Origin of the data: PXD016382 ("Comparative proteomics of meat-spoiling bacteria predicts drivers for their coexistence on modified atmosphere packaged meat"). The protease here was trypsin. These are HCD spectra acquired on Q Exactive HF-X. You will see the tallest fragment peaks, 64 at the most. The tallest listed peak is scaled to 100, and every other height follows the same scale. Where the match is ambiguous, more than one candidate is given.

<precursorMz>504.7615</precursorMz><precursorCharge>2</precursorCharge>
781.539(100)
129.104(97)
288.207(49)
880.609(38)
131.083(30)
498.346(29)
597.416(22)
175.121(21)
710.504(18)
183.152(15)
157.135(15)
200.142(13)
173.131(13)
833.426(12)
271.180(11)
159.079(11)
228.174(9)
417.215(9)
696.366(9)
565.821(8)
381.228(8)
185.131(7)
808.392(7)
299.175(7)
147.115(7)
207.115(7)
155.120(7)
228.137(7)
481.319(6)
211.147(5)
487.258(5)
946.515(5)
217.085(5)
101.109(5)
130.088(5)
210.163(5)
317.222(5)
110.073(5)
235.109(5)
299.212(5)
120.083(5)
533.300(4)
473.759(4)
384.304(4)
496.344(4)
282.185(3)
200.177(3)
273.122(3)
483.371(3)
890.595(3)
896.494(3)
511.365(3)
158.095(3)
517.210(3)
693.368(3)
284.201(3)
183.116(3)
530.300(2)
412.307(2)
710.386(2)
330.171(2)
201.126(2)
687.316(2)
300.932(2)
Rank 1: ISDEEFLR
Probability correct: 0.75
Competing matches: anything else (prob. 0.25)
Precursor neutral mass: 1007.508 Da
Explained peaks:
781.539(100) ?
129.104(97) ?
288.207(49) y2
880.609(38) ?
131.083(30) ?
498.346(29) ?
597.416(22) ?
175.121(21) y1
710.504(18) ?
183.152(15) ?
157.135(15) ?
200.142(13) ?
173.131(13) a2
833.426(12) ?
271.180(11) y2-NH3
159.079(11) ?
228.174(9) ?
417.215(9) ?
696.366(9) ?
565.821(8) ?
381.228(8) ?
185.131(7) ?
808.392(7) y6
299.175(7) ?
147.115(7) ?
207.115(7) ?
155.120(7) ?
228.137(7) ?
481.319(6) ?
211.147(5) ?
487.258(5) ?
946.515(5) ?
217.085(5) ?
101.109(5) ?
130.088(5) ?
210.163(5) ?
317.222(5) ?
110.073(5) ?
235.109(5) ?
299.212(5) ?
120.083(5) imm(F)
533.300(4) ?
473.759(4) ?
384.304(4) ?
496.344(4) ?
282.185(3) ?
200.177(3) ?
273.122(3) ?
483.371(3) ?
890.595(3) ?
896.494(3) ?
511.365(3) ?
158.095(3) y1-NH3
517.210(3) ?
693.368(3) y5
284.201(3) ?
183.116(3) b2-H2O
530.300(2) ?
412.307(2) ?
710.386(2) ?
330.171(2) ?
201.126(2) b2
687.316(2) ?
300.932(2) ?
Probable second peptide in the scan: KVAIVPILR (2+, m/z 504.86): b2 228.174, b3 299.212, y4 498.346, b5 511.365, y5 597.416, y6 710.504, y7 781.539, y8 880.609